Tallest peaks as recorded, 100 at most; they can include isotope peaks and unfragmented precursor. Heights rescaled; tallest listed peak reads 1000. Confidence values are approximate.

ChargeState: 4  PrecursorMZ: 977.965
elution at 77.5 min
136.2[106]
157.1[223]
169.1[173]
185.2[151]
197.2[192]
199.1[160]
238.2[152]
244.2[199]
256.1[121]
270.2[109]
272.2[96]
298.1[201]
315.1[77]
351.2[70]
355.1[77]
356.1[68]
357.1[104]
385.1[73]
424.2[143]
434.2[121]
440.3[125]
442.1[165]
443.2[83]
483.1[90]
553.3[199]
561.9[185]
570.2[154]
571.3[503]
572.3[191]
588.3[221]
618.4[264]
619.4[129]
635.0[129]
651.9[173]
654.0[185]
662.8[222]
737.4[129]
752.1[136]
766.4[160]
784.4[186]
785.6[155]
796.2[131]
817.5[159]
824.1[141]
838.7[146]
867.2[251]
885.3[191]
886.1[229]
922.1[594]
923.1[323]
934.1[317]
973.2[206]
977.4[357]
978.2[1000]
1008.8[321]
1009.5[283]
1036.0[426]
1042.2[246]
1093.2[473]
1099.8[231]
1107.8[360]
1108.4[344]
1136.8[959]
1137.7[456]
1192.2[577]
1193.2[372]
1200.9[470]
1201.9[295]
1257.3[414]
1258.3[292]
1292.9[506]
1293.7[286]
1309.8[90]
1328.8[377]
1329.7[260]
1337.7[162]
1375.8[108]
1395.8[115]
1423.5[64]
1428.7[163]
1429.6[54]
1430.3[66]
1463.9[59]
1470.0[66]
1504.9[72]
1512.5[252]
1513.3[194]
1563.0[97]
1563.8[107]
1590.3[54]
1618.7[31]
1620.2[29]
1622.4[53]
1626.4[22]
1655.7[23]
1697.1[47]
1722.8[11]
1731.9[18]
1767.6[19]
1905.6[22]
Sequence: QDAGSEPVTPASLAALQSDVQ[Deamidated]PVGHDYVEEVRNDEGK [0.70] or QDAGSEPVTPASLAALQ[Deamidated]SDVQPVGHDYVEEVRNDEGK [0.10]
Localization is not certain.
Peak labels, taking the likeliest candidate: 1136.8 [y20++] | 922.1 [y16++] | 1292.9 [y23++] | 1093.2 [y19++] | 1200.9 [y21++] | 1036.0 [y18++] | 1257.3 [y22++] | 1328.8 [y24++] | 1108.4 [y31+++] | 1008.8 [y28+++] | 886.1 [y24+++] | 588.3 [b6+] | 298.1 [b3-NH3+] | 244.2 [b2+] | 885.3 [b9+] | 784.4 [b8+] | 442.1 [b5-NH3+] | 1428.7 [y26++] | 1337.7 [y11+] | 766.4 [b8-H2O+] | 817.5 [y7+] | 570.2 [b6-H2O+] | 824.1 [y14++] | 1395.8 [b15+] | 136.2 [imm Y] | 315.1 [b3+] | 355.1 [b4-NH3+] | 1618.7 [b17-H2O+]

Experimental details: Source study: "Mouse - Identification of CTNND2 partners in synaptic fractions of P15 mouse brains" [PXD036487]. The sample comes from Mus musculus. Conditions of this sample: strain: Swiss; material: brain synaptic membrane fraction; time: postnatal day 15. The proteins underwent trypsin digestion. Note that the data were acquired on Orbitrap Fusion with HCD fragmentation. MS2 resolution: low (0.5 m/z tolerance).